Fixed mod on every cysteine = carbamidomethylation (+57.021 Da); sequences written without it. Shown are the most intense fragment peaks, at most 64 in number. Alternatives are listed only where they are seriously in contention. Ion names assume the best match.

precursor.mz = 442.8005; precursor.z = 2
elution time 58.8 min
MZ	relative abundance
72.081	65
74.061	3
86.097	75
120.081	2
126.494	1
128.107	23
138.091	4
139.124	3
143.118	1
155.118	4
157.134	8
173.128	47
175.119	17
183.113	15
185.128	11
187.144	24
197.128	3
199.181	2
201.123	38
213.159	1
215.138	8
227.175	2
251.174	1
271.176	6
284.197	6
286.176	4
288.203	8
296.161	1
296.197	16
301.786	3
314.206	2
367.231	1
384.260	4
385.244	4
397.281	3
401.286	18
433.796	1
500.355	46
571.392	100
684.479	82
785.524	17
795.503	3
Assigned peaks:
175.119 y1 +R
288.203 y2 +L
401.286 y3 +L
500.355 y4 +V
571.392 y5 +A
684.479 y6 +I
785.524 y7 +T
201.123 b2 +VT
314.206 b3 +I
385.244 b4 +A
271.176 y2-NH3
384.260 y3-NH3
183.113 b2-H2O
296.197 b3-H2O
367.231 b4-H2O
173.128 a2
433.796 precursor-H2O²⁺
157.134 internal IA-CO
185.128 internal IA
187.144 internal TI-CO
197.128 internal TI-H2O
199.181 internal LL-CO
213.159 internal VL
215.138 internal TI
227.175 internal LL
284.197 internal IAV
286.176 internal TIA
397.281 internal IAVL
72.081 V immonium
74.061 T immonium
86.097 L/I immonium
Sequence: VTIAVLLR
Probability: 99%
Modified residues: none; Elemental formula: C41H77N11O10; Monoisotopic mass: 883.5855 Da; Precursor mass error: +1.1 ppm; Bonds covered: 7 of 7; Residues whose order the peaks leave open: none

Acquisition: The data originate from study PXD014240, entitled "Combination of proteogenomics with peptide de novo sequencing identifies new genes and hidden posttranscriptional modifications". Sample origin: Sordaria macrospora. The sample: strain: R19027 (wild type); genotype: wild type; genome: PRJNA391581; material: mycelium; time: 7 days; medium: BMM liquid medium; method: trypsin digestion, pH 8. Protease: trypsin.